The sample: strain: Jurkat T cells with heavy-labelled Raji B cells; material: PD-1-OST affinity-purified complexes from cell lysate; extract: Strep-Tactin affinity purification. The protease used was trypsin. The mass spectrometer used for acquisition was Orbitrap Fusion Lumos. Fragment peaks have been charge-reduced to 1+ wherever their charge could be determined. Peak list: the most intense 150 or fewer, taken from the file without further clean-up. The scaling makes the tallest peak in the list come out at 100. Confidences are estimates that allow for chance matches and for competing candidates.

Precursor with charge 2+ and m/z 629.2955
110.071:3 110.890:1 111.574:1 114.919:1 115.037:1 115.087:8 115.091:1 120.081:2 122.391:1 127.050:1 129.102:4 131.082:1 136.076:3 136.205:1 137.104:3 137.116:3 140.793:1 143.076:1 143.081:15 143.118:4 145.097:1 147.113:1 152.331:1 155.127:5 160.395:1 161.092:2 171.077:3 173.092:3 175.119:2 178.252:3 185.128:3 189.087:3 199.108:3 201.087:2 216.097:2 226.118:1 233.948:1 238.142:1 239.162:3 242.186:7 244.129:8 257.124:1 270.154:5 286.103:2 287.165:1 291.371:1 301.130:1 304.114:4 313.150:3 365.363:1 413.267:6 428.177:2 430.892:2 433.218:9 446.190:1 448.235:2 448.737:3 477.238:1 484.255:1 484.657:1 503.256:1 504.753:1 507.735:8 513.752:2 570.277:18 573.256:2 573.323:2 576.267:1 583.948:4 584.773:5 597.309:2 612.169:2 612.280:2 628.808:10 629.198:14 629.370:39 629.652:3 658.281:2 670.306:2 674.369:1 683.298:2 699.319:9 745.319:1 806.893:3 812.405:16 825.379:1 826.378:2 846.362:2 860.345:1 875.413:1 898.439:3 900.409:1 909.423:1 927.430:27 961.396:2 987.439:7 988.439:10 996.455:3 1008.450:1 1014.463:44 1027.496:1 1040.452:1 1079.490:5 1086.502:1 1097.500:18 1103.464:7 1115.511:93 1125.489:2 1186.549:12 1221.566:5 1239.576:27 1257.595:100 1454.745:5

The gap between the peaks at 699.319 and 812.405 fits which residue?
The gap comes to 113.086. The residue that fits is leucine or isoleucine (L/I), residue mass 113.084.

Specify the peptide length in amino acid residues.
Length: 11 residues.

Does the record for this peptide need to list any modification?
Reportable modification: yes; a heavy SILAC label on K11.

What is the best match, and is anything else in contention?
AATSDLEHYDK[+8.0142]
Estimated confidence: 0.99
Could also be: none

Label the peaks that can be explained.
[(110.071, "imm(H)"), (115.087, "a2"), (136.076, "imm(Y)"), (137.116, "y1-H2O"), (143.081, "b2"), (145.097, "AT-CO internal"), (155.127, "y1"), (161.092, "TS-CO internal"), (171.077, "TS-H2O internal"), (173.092, "AT internal"), (189.087, "TS internal"), (226.118, "b3-H2O"), (244.129, "b3"), (270.154, "y2"), (286.103, "TSD-H2O internal"), (301.130, "HY internal"), (304.114, "TSD internal"), (313.150, "b4-H2O"), (428.177, "b5-H2O"), (433.218, "y3"), (446.190, "b5"), (507.735, "y8²⁺"), (570.277, "y4"), (584.773, "y10-H2O²⁺"), (670.306, "b7-H2O"), (699.319, "y5"), (812.405, "y6"), (825.379, "b8"), (909.423, "y7-H2O"), (927.430, "y7"), (988.439, "b9"), (996.455, "y8-H2O"), (1014.463, "y8"), (1097.500, "y9-H2O"), (1103.464, "b10"), (1115.511, "y9"), (1186.549, "y10")]

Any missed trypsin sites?
No missed cleavages.